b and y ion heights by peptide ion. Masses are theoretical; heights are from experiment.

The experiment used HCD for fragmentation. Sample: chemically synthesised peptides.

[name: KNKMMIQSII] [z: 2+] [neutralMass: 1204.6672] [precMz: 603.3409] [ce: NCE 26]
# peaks
132.102 / 2932 y1
245.186 / 3579 y2
332.218 / 1096 y3
371.240 / 1737 b3
437.736 / 1881 b7++
460.277 / 2397 y4
481.252 / 9126 b8++
502.281 / 1296 b4
537.794 / 10000 b9++
633.321 / 3174 b5
746.405 / 5679 b6
874.464 / 8789 b7
961.496 / 7964 b8
1074.580 / 2625 b9
1077.579 / 1996 y9
//

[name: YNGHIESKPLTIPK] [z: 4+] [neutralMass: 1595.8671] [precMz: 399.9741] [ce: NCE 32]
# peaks
122.586 / 23 y2++
147.113 / 2045 y1
236.601 / 45 b4++
244.166 / 10000 y2
278.114 / 178 b2
334.721 / 2693 y6++
357.250 / 609 y3
357.664 / 55 b6++
398.768 / 84 y7++
421.587 / 312 y11+++
440.594 / 284 y12+++
458.297 / 1016 y4
465.227 / 79 b8++
472.194 / 290 b4
478.609 / 247 y13+++
484.261 / 45 b13+++
506.806 / 161 y9++
513.754 / 134 b9++
563.348 / 299 y10++
570.296 / 89 b10++
571.381 / 923 y5
585.278 / 111 b5
631.877 / 90 y11++
660.388 / 61 y12++
668.434 / 2051 y6
714.321 / 177 b6
796.529 / 49 y7
801.353 / 66 b7
883.561 / 289 y8
929.448 / 46 b8
1012.604 / 86 y9
//

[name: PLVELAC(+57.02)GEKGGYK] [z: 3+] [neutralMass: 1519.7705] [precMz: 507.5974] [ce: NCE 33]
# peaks
147.113 / 3486 y1
211.144 / 10000 b2
310.176 / 491 y2
310.213 / 1714 b3
367.198 / 331 y3
424.219 / 2656 y4
439.255 / 2913 b4
449.708 / 2406 y8++
485.227 / 3584 y9++
541.769 / 6450 y10++
606.290 / 6143 y11++
623.376 / 1152 b6
655.824 / 9937 y12++
681.357 / 1236 y6
712.366 / 5200 y13++
738.378 / 5454 y7
898.409 / 6050 y8
969.446 / 6357 y9
1082.530 / 2827 y10
1211.573 / 1721 y11
//